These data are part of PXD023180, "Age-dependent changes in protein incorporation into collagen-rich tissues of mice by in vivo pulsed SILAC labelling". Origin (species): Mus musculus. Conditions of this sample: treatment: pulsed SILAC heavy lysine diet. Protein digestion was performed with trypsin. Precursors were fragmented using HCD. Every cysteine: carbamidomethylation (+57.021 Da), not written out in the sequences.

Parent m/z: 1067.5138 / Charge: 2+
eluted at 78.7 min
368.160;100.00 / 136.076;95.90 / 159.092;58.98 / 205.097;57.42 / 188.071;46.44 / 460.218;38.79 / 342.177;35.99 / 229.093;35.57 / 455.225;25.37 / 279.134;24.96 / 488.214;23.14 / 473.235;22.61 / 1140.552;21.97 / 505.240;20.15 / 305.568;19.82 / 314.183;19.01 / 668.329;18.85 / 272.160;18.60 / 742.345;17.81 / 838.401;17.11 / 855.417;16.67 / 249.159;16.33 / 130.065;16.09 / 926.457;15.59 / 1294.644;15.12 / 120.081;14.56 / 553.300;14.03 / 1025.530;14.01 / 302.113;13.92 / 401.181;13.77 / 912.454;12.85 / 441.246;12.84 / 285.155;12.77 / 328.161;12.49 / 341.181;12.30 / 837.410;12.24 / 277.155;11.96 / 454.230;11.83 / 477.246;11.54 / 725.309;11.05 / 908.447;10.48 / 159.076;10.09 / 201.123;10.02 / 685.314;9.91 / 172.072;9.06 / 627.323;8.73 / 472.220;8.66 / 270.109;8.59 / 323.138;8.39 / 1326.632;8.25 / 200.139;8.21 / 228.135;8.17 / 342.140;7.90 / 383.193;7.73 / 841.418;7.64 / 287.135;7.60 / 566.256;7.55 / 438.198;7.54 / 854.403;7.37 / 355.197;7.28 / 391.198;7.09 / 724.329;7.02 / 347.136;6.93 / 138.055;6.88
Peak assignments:
- y1+, 205.097
- y2+, 368.160
- b2+, 159.076
- b3+, 272.160
- b5+, 473.235
- b7+, 685.314
- b9+, 855.417
- b10+, 926.457
- b11+, 1025.530
- b12+, 1140.552
- b13+, 1326.632
- b4-H2O+, 341.181
- b5-H2O+, 455.225
- b8-H2O+, 724.329
- b8-NH3+, 725.309
- b9-H2O+, 837.410
- b9-NH3+, 838.401
- b10-H2O+, 908.447
- internal-GN, 172.072
- internal-NL-CO, 200.139
- internal-LS, 201.123
- internal-NL, 228.135
- internal-GGN, 229.093
- internal-LY-CO, 249.159
- internal-PDG, 270.109
- internal-LY, 277.155
- internal-GNL, 285.155
- internal-DW, 302.113
- internal-VGGN, 328.161
- internal-GGNL, 342.177
- internal-PDGL, 383.193
- internal-NLY, 391.198
- internal-VDW, 401.181
- internal-PDGLA, 454.230
- internal-AVDW, 472.220
- internal-PDGLAV, 553.300
- immonium Y, 136.076
- immonium W, 159.092
Top candidate: TGLSNPDGLAVDWVGGNLYW
Confidence: 0.99
PTMs: none
Elemental formula: C98H140N24O30
Calculated mass: 2133.0167 Da
Precursor error: -1.7 ppm
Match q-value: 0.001
Source protein: Prolow-density lipoprotein receptor-related protein 1 (Lrp1, Q91ZX7)
Protein positions: 3100-3119
Taxon: Mus musculus
Cleavage: one end was not made by the enzyme